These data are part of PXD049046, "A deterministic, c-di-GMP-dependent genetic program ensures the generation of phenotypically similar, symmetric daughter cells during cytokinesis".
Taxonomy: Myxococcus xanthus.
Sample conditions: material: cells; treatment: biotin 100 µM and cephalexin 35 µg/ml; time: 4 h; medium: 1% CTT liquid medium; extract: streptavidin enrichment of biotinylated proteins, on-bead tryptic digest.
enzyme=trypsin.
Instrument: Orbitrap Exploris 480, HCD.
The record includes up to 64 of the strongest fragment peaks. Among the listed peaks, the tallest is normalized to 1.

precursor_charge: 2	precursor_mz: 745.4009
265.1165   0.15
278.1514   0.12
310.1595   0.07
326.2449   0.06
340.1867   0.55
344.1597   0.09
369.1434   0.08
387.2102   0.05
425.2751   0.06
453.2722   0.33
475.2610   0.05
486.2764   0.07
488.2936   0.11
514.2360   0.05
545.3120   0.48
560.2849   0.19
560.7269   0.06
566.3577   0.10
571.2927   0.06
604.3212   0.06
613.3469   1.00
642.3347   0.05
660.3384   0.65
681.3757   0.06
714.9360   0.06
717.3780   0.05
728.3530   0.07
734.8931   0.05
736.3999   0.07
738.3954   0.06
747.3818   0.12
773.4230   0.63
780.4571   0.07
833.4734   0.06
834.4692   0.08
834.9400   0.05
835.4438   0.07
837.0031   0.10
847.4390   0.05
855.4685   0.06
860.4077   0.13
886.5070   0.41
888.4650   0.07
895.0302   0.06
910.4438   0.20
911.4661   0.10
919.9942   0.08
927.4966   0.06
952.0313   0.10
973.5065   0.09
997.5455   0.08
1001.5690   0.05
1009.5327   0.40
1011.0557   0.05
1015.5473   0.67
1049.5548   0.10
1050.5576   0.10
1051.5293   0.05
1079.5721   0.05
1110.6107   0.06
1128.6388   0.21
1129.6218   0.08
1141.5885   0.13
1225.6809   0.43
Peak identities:
y2 +MK 278.1514
y4 +PL 488.2936
y5 +G 545.3120
y6 +N(deam) 660.3384
y7 +I 773.4230
y7^2+ 387.2102
y8 +I 886.5070
y9 +E 1015.5473
y10 +L 1128.6388
y11 +P 1225.6809
y11^2+ 613.3469
b2 +YT 265.1165
b4 +PL 475.2610
b6 +EI 717.3780
y9-H2O 997.5455
y10-H2O 1110.6107
b3-H2O 344.1597
b8-H2O 927.4966
p-H2O^2+ 736.3999
int(PLE) 340.1867
int(PLEI) 453.2722
int(PLEII) 566.3577
Suggested sequence: YTPLEIIN(deam)GPLMK
Conf.: 0.99
Mods: deamidation on N8; Chemical formula: C69H112N14O20S; Precursor error: -1.7 ppm; Protein's organism: Myxococcus xanthus; Neutral mass: 1488.787 Da; Residues whose order the peaks leave open: Y1-T2, P10-L11, M12-K13